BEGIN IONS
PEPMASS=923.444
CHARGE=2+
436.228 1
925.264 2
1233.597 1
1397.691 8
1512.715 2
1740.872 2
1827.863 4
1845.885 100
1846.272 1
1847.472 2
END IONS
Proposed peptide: FSVDPDSHQGQIVFNR, probability 60%
Observed mass: 1844.873 Da
Fragment matches: 436.228 = y3; 1397.691 = y12; 1512.715 = y13; 1845.885 = parent

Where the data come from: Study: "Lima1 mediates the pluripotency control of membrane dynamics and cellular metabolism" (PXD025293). The sample derives from Mus musculus. Experimental condition: treatment: proximity-dependent biotinylation of Lima1 interactors; extract: anti-biotin antibody enrichment of biotinylated peptides. For digestion, trypsin was used. Instrument for these spectra: timsTOF Pro. Where isotope peaks gave a fragment's charge, it was converted to its singly charged m/z.